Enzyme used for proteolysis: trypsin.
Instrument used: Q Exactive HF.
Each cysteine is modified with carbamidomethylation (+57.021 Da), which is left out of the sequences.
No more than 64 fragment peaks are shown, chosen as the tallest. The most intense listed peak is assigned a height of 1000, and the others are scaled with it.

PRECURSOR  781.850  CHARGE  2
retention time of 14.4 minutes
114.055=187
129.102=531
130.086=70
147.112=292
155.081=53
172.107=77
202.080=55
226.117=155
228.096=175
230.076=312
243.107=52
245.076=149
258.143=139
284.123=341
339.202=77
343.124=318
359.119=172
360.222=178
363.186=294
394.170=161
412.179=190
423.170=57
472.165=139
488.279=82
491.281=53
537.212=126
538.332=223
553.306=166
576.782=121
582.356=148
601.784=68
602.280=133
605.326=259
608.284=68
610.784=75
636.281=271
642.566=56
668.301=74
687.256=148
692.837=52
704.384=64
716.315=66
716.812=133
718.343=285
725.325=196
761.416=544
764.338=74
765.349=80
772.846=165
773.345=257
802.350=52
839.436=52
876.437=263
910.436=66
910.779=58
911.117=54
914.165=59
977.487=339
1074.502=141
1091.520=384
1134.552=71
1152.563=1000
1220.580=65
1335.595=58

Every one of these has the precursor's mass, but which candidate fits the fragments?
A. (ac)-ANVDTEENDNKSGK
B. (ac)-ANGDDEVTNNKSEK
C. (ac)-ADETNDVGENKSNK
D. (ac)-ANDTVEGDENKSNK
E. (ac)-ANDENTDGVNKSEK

E, (ac)-ANDENTDGVNKSEK. Matches (b and y ions) = 6 for A, 9 for B, 3 for C, 9 for D and 19 for E.

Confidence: very high
What each peak is: [(114.055, "b1"), (129.102, "y1-H2O"), (130.086, "y1-NH3"), (147.112, "y1"), (202.080, "int(ND-CO)"), (228.096, "b2"), (230.076, "int(ND)"), (245.076, "int(DE)"), (258.143, "y2-H2O"), (343.124, "b3"), (359.119, "int(NDE)"), (363.186, "y3"), (472.165, "b4"), (491.281, "y4"), (601.784, "y11-H2O²⁺"), (602.280, "y11-NH3²⁺"), (605.326, "y5"), (610.784, "y11²⁺"), (668.301, "y12²⁺"), (687.256, "b6"), (704.384, "y6"), (716.315, "y13-H2O²⁺"), (716.812, "y13-NH3²⁺"), (725.325, "y13²⁺"), (761.416, "y7"), (772.846, "precursor-H2O²⁺"), (773.345, "precursor-NH3²⁺"), (876.437, "y8"), (977.487, "y9"), (1074.502, "y10-NH3"), (1091.520, "y10"), (1220.580, "y11"), (1335.595, "y12")]
Another precursor seems to contribute: AGPGEPSEATNPHTAK [z=2] - b3 226.117, b5 412.179, y5 553.306, y8 839.436, y11 1152.563